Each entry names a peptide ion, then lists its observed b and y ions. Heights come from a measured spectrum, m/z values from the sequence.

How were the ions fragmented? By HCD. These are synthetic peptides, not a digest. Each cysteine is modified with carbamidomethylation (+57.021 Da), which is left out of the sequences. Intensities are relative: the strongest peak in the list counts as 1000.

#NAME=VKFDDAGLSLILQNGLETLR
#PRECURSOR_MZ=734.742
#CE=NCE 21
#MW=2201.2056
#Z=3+
- mass_to_charge: 802.442; int: 1000; ann: y7
- mass_to_charge: 930.500; int: 961; ann: y8
- mass_to_charge: 688.399; int: 688; ann: y6
- mass_to_charge: 1043.584; int: 680; ann: y9
- mass_to_charge: 1046.552; int: 591; ann: b10
- mass_to_charge: 580.322; int: 569; ann: b11++
- mass_to_charge: 1159.636; int: 558; ann: b11
- mass_to_charge: 522.296; int: 488; ann: y9++
- mass_to_charge: 700.893; int: 383; ann: b13++
- mass_to_charge: 518.293; int: 382; ann: y4
- mass_to_charge: 636.864; int: 365; ann: b12++
- mass_to_charge: 757.914; int: 303; ann: b14++
- mass_to_charge: 389.251; int: 264; ann: y3
- mass_to_charge: 523.779; int: 260; ann: b10++
- mass_to_charge: 465.754; int: 238; ann: y8++
- mass_to_charge: 1272.720; int: 173; ann: b12
- mass_to_charge: 786.425; int: 171; ann: b15++
- mass_to_charge: 933.468; int: 168; ann: b9
- mass_to_charge: 578.838; int: 159; ann: y10++
- mass_to_charge: 631.377; int: 151; ann: y5
- mass_to_charge: 175.119; int: 151; ann: y1
- mass_to_charge: 907.488; int: 144; ann: b17++
- mass_to_charge: 846.436; int: 121; ann: b8
- mass_to_charge: 1156.668; int: 113; ann: y10
- mass_to_charge: 914.494; int: 108; ann: y17++
- mass_to_charge: 288.203; int: 96; ann: y2
- mass_to_charge: 228.171; int: 87; ann: b2
- mass_to_charge: 842.967; int: 76; ann: b16++
- mass_to_charge: 401.725; int: 74; ann: y7++
- mass_to_charge: 635.380; int: 62; ann: y11++
- mass_to_charge: 678.896; int: 57; ann: y12++
- mass_to_charge: 467.237; int: 56; ann: b9++
- mass_to_charge: 958.012; int: 47; ann: b18++
- mass_to_charge: 676.330; int: 47; ann: b6
- mass_to_charge: 1400.778; int: 41; ann: b13
- mass_to_charge: 733.352; int: 34; ann: b7
- mass_to_charge: 605.293; int: 33; ann: b5
- mass_to_charge: 988.028; int: 30; ann: y18++
- mass_to_charge: 1014.554; int: 29; ann: b19++
- mass_to_charge: 1356.785; int: 19; ann: y12
- mass_to_charge: 490.266; int: 18; ann: b4
- mass_to_charge: 423.721; int: 13; ann: b8++
- mass_to_charge: 1269.753; int: 9; ann: y11
- mass_to_charge: 763.949; int: 9; ann: y14++
- mass_to_charge: 1571.843; int: 8; ann: b15

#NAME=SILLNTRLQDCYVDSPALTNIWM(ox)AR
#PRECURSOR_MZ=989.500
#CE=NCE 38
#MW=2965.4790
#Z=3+
- mass_to_charge: 201.123; int: 1000; ann: b2
- mass_to_charge: 314.207; int: 479; ann: b3
- mass_to_charge: 1154.653; int: 430; ann: b10
- mass_to_charge: 175.119; int: 405; ann: y1
- mass_to_charge: 907.445; int: 250; ann: y7
- mass_to_charge: 579.271; int: 238; ann: y4
- mass_to_charge: 1314.683; int: 217; ann: b11
- mass_to_charge: 246.156; int: 180; ann: y2
- mass_to_charge: 1039.626; int: 178; ann: b9
- mass_to_charge: 1020.530; int: 166; ann: y8
- mass_to_charge: 1188.619; int: 156; ann: y10
- mass_to_charge: 798.483; int: 156; ann: b7
- mass_to_charge: 1691.842; int: 156; ann: b14
- mass_to_charge: 806.398; int: 153; ann: y6
- mass_to_charge: 393.191; int: 133; ann: y3
- mass_to_charge: 1477.747; int: 122; ann: b12
- mass_to_charge: 692.355; int: 120; ann: y5
- mass_to_charge: 1091.567; int: 119; ann: y9
- mass_to_charge: 1275.651; int: 79; ann: y11
- mass_to_charge: 1390.678; int: 78; ann: y12
- mass_to_charge: 427.292; int: 64; ann: b4
- mass_to_charge: 911.567; int: 56; ann: b8

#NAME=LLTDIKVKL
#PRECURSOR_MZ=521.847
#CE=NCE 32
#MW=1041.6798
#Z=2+
- mass_to_charge: 816.519; int: 1000; ann: y7
- mass_to_charge: 227.175; int: 564; ann: b2
- mass_to_charge: 600.444; int: 298; ann: y5
- mass_to_charge: 408.763; int: 286; ann: y7++
- mass_to_charge: 487.360; int: 234; ann: y4
- mass_to_charge: 260.197; int: 226; ann: y2
- mass_to_charge: 456.300; int: 225; ann: b8++
- mass_to_charge: 715.471; int: 220; ann: y6
- mass_to_charge: 929.603; int: 214; ann: y8
- mass_to_charge: 465.305; int: 187; ann: y8++
- mass_to_charge: 443.250; int: 133; ann: b4
- mass_to_charge: 359.265; int: 116; ann: y3
- mass_to_charge: 132.102; int: 101; ann: y1
- mass_to_charge: 328.223; int: 55; ann: b3
- mass_to_charge: 300.726; int: 48; ann: y5++
- mass_to_charge: 783.497; int: 47; ann: b7
- mass_to_charge: 911.592; int: 45; ann: b8
- mass_to_charge: 556.334; int: 32; ann: b5
- mass_to_charge: 358.239; int: 23; ann: y6++
- mass_to_charge: 684.429; int: 17; ann: b6

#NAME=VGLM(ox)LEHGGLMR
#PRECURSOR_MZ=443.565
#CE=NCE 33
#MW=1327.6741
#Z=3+
- mass_to_charge: 670.345; int: 1000; ann: y6
- mass_to_charge: 533.286; int: 830; ann: y5
- mass_to_charge: 799.388; int: 532; ann: y7
- mass_to_charge: 530.257; int: 520; ann: y9++
- mass_to_charge: 912.472; int: 441; ann: y8
- mass_to_charge: 335.676; int: 391; ann: y6++
- mass_to_charge: 175.119; int: 270; ann: y1
- mass_to_charge: 456.740; int: 253; ann: y8++
- mass_to_charge: 157.097; int: 147; ann: b2
- mass_to_charge: 476.265; int: 129; ann: y4
- mass_to_charge: 586.799; int: 109; ann: y10++
- mass_to_charge: 400.198; int: 91; ann: y7++
- mass_to_charge: 306.159; int: 73; ann: y2
- mass_to_charge: 270.181; int: 42; ann: b3
- mass_to_charge: 1059.507; int: 34; ann: y9
- mass_to_charge: 419.243; int: 26; ann: y3

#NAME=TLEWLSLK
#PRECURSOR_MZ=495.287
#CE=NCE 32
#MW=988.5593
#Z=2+
- mass_to_charge: 775.435; int: 1000; ann: y6
- mass_to_charge: 215.139; int: 577; ann: b2
- mass_to_charge: 347.229; int: 513; ann: y3
- mass_to_charge: 646.392; int: 401; ann: y5
- mass_to_charge: 460.313; int: 248; ann: y4
- mass_to_charge: 147.113; int: 142; ann: y1
- mass_to_charge: 260.197; int: 134; ann: y2
- mass_to_charge: 888.519; int: 85; ann: y7
- mass_to_charge: 344.182; int: 73; ann: b3
- mass_to_charge: 444.763; int: 13; ann: y7++
- mass_to_charge: 530.261; int: 10; ann: b4
- mass_to_charge: 323.700; int: 4; ann: y5++
- mass_to_charge: 730.377; int: 3; ann: b6
- mass_to_charge: 843.461; int: 2; ann: b7
- mass_to_charge: 643.345; int: 2; ann: b5

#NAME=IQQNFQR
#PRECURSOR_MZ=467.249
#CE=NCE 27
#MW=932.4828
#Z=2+
- mass_to_charge: 692.347; int: 1000; ann: y5
- mass_to_charge: 242.150; int: 302; ann: b2
- mass_to_charge: 564.289; int: 194; ann: y4
- mass_to_charge: 820.406; int: 157; ann: y6
- mass_to_charge: 410.707; int: 144; ann: y6++
- mass_to_charge: 450.246; int: 88; ann: y3
- mass_to_charge: 303.178; int: 67; ann: y2
- mass_to_charge: 175.119; int: 61; ann: y1
- mass_to_charge: 370.208; int: 27; ann: b3
- mass_to_charge: 346.677; int: 13; ann: y5++
- mass_to_charge: 631.320; int: 7; ann: b5
- mass_to_charge: 484.251; int: 6; ann: b4
- mass_to_charge: 282.648; int: 5; ann: y4++
- mass_to_charge: 759.378; int: 2; ann: b6

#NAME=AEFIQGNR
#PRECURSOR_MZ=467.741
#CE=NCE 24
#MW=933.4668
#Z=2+
- mass_to_charge: 474.242; int: 1000; ann: y4
- mass_to_charge: 734.394; int: 938; ann: y6
- mass_to_charge: 587.326; int: 577; ann: y5
- mass_to_charge: 201.087; int: 571; ann: b2
- mass_to_charge: 346.183; int: 415; ann: y3
- mass_to_charge: 348.155; int: 411; ann: b3
- mass_to_charge: 367.701; int: 283; ann: y6++
- mass_to_charge: 461.239; int: 72; ann: b4
- mass_to_charge: 294.167; int: 48; ann: y5++
- mass_to_charge: 289.162; int: 25; ann: y2
- mass_to_charge: 863.437; int: 24; ann: y7
- mass_to_charge: 175.119; int: 22; ann: y1
- mass_to_charge: 237.625; int: 21; ann: y4++
- mass_to_charge: 432.222; int: 19; ann: y7++
- mass_to_charge: 589.298; int: 19; ann: b5

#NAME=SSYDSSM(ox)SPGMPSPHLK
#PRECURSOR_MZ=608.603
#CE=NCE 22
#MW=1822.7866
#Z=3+
- mass_to_charge: 678.393; int: 1000; ann: y6
- mass_to_charge: 825.369; int: 881; ann: y15++
- mass_to_charge: 743.837; int: 797; ann: y14++
- mass_to_charge: 339.700; int: 582; ann: y6++
- mass_to_charge: 686.323; int: 444; ann: y13++
- mass_to_charge: 599.291; int: 349; ann: y11++
- mass_to_charge: 482.258; int: 348; ann: y9++
- mass_to_charge: 175.071; int: 345; ann: b2
- mass_to_charge: 1015.367; int: 239; ann: b10
- mass_to_charge: 963.508; int: 129; ann: y9
- mass_to_charge: 642.807; int: 115; ann: y12++
- mass_to_charge: 525.774; int: 111; ann: y10++
- mass_to_charge: 453.162; int: 100; ann: b4
- mass_to_charge: 861.293; int: 89; ann: b8
- mass_to_charge: 866.455; int: 88; ann: y8
- mass_to_charge: 868.885; int: 54; ann: y16++
- mass_to_charge: 1146.408; int: 43; ann: b11
- mass_to_charge: 338.135; int: 38; ann: b3
- mass_to_charge: 1050.540; int: 36; ann: y10
- mass_to_charge: 147.113; int: 31; ann: y1

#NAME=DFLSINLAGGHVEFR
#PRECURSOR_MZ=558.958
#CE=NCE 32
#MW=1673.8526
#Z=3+
- mass_to_charge: 872.437; int: 1000; ann: y8
- mass_to_charge: 801.400; int: 890; ann: y7
- mass_to_charge: 263.103; int: 829; ann: b2
- mass_to_charge: 550.286; int: 488; ann: y10++
- mass_to_charge: 1099.564; int: 369; ann: y10
- mass_to_charge: 650.344; int: 338; ann: y12++
- mass_to_charge: 322.187; int: 301; ann: y2
- mass_to_charge: 606.828; int: 259; ann: y11++
- mass_to_charge: 175.119; int: 231; ann: y1
- mass_to_charge: 436.722; int: 211; ann: y8++
- mass_to_charge: 706.886; int: 204; ann: y13++
- mass_to_charge: 493.264; int: 181; ann: y9++
- mass_to_charge: 401.204; int: 176; ann: y7++
- mass_to_charge: 744.379; int: 168; ann: y6
- mass_to_charge: 985.521; int: 146; ann: y9
- mass_to_charge: 376.187; int: 116; ann: b3
- mass_to_charge: 687.357; int: 112; ann: y5
- mass_to_charge: 451.230; int: 105; ann: y3

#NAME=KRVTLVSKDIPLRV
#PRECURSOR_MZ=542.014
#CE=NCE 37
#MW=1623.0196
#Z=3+
- mass_to_charge: 484.324; int: 1000; ann: y4
- mass_to_charge: 712.435; int: 613; ann: y6
- mass_to_charge: 597.408; int: 542; ann: y5
- mass_to_charge: 514.317; int: 404; ann: b9++
- mass_to_charge: 598.404; int: 399; ann: b5
- mass_to_charge: 697.472; int: 333; ann: b6
- mass_to_charge: 485.319; int: 270; ann: b4
- mass_to_charge: 927.562; int: 240; ann: y8
- mass_to_charge: 784.504; int: 162; ann: b7
- mass_to_charge: 840.530; int: 124; ann: y7
- mass_to_charge: 1027.626; int: 91; ann: b9
- mass_to_charge: 570.859; int: 80; ann: b10++
- mass_to_charge: 456.803; int: 61; ann: b8++
- mass_to_charge: 387.271; int: 57; ann: y3
- mass_to_charge: 285.203; int: 46; ann: b2
- mass_to_charge: 242.666; int: 43; ann: y4++
- mass_to_charge: 118.086; int: 42; ann: y1
- mass_to_charge: 912.599; int: 40; ann: b8
- mass_to_charge: 464.285; int: 38; ann: y8++
- mass_to_charge: 420.769; int: 38; ann: y7++
- mass_to_charge: 349.240; int: 32; ann: b6++
- mass_to_charge: 274.187; int: 25; ann: y2
- mass_to_charge: 299.705; int: 23; ann: b5++
- mass_to_charge: 1026.631; int: 21; ann: y9
- mass_to_charge: 392.756; int: 21; ann: b7++

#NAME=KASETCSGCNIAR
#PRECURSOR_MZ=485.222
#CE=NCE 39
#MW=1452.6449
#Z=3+
- mass_to_charge: 175.119; int: 1000; ann: y1
- mass_to_charge: 473.283; int: 828; ann: y4
- mass_to_charge: 246.156; int: 717; ann: y2
- mass_to_charge: 690.335; int: 658; ann: y6
- mass_to_charge: 777.367; int: 508; ann: y7
- mass_to_charge: 633.314; int: 470; ann: y5
- mass_to_charge: 359.240; int: 369; ann: y3
- mass_to_charge: 416.214; int: 361; ann: b4
- mass_to_charge: 200.139; int: 285; ann: b2
- mass_to_charge: 517.262; int: 191; ann: b5
- mass_to_charge: 287.171; int: 65; ann: b3
- mass_to_charge: 677.292; int: 57; ann: b6
- mass_to_charge: 259.134; int: 54; ann: b5++

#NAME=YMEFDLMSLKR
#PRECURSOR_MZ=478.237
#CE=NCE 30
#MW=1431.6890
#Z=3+
- mass_to_charge: 634.370; int: 1000; ann: y5
- mass_to_charge: 503.330; int: 977; ann: y4
- mass_to_charge: 862.482; int: 710; ann: y7
- mass_to_charge: 569.800; int: 632; ann: y9++
- mass_to_charge: 505.279; int: 491; ann: y8++
- mass_to_charge: 747.455; int: 489; ann: y6
- mass_to_charge: 1009.550; int: 371; ann: y8
- mass_to_charge: 635.320; int: 320; ann: y10++
- mass_to_charge: 175.119; int: 291; ann: y1
- mass_to_charge: 374.231; int: 290; ann: y6++
- mass_to_charge: 431.744; int: 270; ann: y7++
- mass_to_charge: 295.111; int: 193; ann: b2
- mass_to_charge: 416.298; int: 175; ann: y3
- mass_to_charge: 303.214; int: 168; ann: y2
- mass_to_charge: 317.689; int: 99; ann: y5++
- mass_to_charge: 1138.593; int: 79; ann: y9
- mass_to_charge: 252.169; int: 62; ann: y4++
- mass_to_charge: 424.154; int: 45; ann: b3
- mass_to_charge: 686.249; int: 36; ann: b5

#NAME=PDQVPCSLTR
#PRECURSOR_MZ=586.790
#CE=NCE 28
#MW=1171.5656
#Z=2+
- mass_to_charge: 733.366; int: 1000; ann: y6
- mass_to_charge: 341.146; int: 469; ann: b3
- mass_to_charge: 440.214; int: 332; ann: b4
- mass_to_charge: 832.435; int: 114; ann: y7
- mass_to_charge: 213.087; int: 98; ann: b2
- mass_to_charge: 960.493; int: 69; ann: y8
- mass_to_charge: 1075.520; int: 66; ann: y9
- mass_to_charge: 175.119; int: 41; ann: y1
- mass_to_charge: 367.187; int: 31; ann: y6++
- mass_to_charge: 636.313; int: 27; ann: y5
- mass_to_charge: 276.167; int: 15; ann: y2
- mass_to_charge: 537.267; int: 12; ann: b5
- mass_to_charge: 480.750; int: 11; ann: y8++
- mass_to_charge: 476.283; int: 10; ann: y4
- mass_to_charge: 389.251; int: 8; ann: y3
- mass_to_charge: 416.721; int: 7; ann: y7++

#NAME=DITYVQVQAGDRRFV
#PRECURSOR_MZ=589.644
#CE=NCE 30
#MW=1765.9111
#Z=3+
- mass_to_charge: 769.907; int: 1000; ann: y13++
- mass_to_charge: 637.852; int: 469; ann: y11++
- mass_to_charge: 719.383; int: 387; ann: y12++
- mass_to_charge: 588.318; int: 233; ann: y10++
- mass_to_charge: 229.118; int: 146; ann: b2
- mass_to_charge: 577.357; int: 74; ann: y4
- mass_to_charge: 330.166; int: 64; ann: b3
- mass_to_charge: 524.288; int: 52; ann: y9++
- mass_to_charge: 474.754; int: 21; ann: y8++
- mass_to_charge: 118.086; int: 13; ann: y1
- mass_to_charge: 289.182; int: 12; ann: y4++